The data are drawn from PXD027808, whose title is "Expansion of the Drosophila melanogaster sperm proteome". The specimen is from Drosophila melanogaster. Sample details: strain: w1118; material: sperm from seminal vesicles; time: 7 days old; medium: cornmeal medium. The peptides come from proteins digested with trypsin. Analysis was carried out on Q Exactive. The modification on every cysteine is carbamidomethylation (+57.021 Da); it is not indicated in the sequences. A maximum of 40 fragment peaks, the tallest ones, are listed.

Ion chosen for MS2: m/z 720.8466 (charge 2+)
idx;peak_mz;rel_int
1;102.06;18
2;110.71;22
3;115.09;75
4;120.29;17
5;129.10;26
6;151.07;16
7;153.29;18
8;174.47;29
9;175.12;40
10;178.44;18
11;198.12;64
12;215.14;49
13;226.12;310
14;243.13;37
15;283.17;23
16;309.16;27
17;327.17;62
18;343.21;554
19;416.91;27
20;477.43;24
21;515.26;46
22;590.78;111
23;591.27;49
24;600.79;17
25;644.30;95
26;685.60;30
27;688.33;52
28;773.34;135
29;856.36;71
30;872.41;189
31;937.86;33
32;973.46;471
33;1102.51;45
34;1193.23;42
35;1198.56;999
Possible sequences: {"LEPQTVEEGDPAR": "fairly high"}
Modifications: none; Calculated monoisotopic mass: 1439.6892 Da; Error: -7.3 ppm; Share of listed intensity explained: 85%; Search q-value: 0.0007; Neutral mass: 1439.679 Da; Stretches of unproven order: L1-E2, P3-Q4, G9-D10, P11-A12
Peak labels:
102.06,imm E
175.12,y1
198.12,internal-PQ-28
215.14,a2
226.12,internal-PQ
243.13,b2
309.16,internal-PQT-18
327.17,internal-PQT
343.21,y3
515.26,y5
590.78,y11-18(2+)
591.27,y11-17(2+)
644.30,y6
773.34,y7
872.41,y8
973.46,y9
1198.56,y11